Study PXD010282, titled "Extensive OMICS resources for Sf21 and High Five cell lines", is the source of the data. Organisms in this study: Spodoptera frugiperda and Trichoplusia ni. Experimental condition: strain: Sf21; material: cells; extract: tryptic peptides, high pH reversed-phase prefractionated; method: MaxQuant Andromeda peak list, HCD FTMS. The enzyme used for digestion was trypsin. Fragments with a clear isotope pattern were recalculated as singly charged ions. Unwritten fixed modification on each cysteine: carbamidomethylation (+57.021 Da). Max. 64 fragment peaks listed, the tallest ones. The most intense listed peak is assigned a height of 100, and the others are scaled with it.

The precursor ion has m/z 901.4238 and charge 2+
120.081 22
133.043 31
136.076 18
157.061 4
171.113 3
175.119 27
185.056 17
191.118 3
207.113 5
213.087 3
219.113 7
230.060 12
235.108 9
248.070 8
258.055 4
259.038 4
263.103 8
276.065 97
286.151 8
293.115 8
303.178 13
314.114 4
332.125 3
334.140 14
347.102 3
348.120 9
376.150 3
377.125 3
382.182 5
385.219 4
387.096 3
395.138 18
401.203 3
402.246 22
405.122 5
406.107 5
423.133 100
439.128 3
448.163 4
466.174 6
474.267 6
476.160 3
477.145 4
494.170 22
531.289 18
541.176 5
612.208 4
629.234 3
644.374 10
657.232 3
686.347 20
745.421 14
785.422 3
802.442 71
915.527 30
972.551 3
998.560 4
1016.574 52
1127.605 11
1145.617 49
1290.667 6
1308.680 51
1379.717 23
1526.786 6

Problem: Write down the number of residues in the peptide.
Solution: Residue count: 15.

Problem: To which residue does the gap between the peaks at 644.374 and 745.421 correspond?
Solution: Difference 101.047, in line with threonine (T) (residue mass 101.048).

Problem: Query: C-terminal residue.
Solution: Arginine (R).

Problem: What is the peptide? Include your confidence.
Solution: CDFAYETLGTIEVQR (very strong)

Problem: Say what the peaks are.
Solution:
- 120.081: imm(F)
- 133.043: a1
- 136.076: imm(Y)
- 171.113: internal-LG
- 175.119: y1
- 191.118: internal-FA-CO
- 207.113: internal-AY-CO
- 219.113: internal-FA
- 235.108: internal-AY
- 248.070: a2
- 258.055: b2-H2O
- 263.103: internal-DF
- 276.065: b2
- 286.151: y2-NH3
- 293.115: internal-YE
- 303.178: y2
- 334.140: internal-DFA
- 385.219: y3-NH3
- 395.138: a3
- 401.203: internal-ETLG
- 402.246: y3
- 405.122: b3-H2O
- 423.133: b3
- 466.174: a4
- 476.160: b4-H2O
- 494.170: b4
- 531.289: y4
- 644.374: y5
- 657.232: b5
- 745.421: y6
- 785.422: y7-NH3
- 802.442: y7
- 915.527: y8
- 998.560: y9-H2O
- 1016.574: y9
- 1127.605: y10-H2O
- 1145.617: y10
- 1290.667: y11-H2O
- 1308.680: y11
- 1379.717: y12
- 1526.786: y13

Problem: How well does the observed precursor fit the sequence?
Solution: The calculated m/z comes out at 901.4249, for an error of -1.2 ppm.

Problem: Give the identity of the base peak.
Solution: That peak, m/z 423.133, is b3: the first 3 residues (CDF), charge 1+.

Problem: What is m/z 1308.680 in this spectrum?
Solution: The signal at m/z 1308.680 corresponds to y11, namely the last 11 residues (YETLGTIEVQR), charge 1+.